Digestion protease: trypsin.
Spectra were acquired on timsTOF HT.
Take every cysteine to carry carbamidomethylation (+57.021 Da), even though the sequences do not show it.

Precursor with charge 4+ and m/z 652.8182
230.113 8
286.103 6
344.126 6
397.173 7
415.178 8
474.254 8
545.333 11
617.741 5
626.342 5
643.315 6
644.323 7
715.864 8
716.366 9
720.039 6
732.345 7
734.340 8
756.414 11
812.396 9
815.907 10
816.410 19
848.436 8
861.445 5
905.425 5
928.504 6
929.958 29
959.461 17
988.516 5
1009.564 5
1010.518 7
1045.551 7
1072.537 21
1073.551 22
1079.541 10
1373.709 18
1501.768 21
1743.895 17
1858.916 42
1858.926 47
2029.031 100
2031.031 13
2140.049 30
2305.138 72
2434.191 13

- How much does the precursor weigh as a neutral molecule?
  The expression (m/z − 1.00728) × 4 evaluates to 2607.244 Da.

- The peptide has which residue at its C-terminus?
  Lysine, written K.

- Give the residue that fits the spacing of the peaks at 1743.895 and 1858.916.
  The gap amounts to 115.021; the matching residue is aspartate (D) at residue mass 115.027.

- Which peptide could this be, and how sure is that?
  1. SSEFEGLDLEAGHFTEGKEPTTVK, firm, 99%

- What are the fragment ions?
  b3-H2O (286.103) | y5 (545.333) | y13++ (715.864) | y13++ 13C (716.366) | y20+++ (720.039) | y15++ (815.907) | y15++ 13C (816.410) | y17++ (929.958) | y9 (988.516) | y10-NH3 (1072.537) | y20++ (1079.541) | y12 (1373.709) | y14 (1501.768) | y16 (1743.895) | y17 (1858.916) | y19 (2029.031) | y20-H2O (2140.049) | y21 (2305.138) | y22 (2434.191)

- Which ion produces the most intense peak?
  m/z 2029.031 represents y19, namely the last 19 residues (GLDLEAGHFTEGKEPTTVK), charge 1+.

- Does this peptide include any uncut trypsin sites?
  1, on the C-terminal side of K18.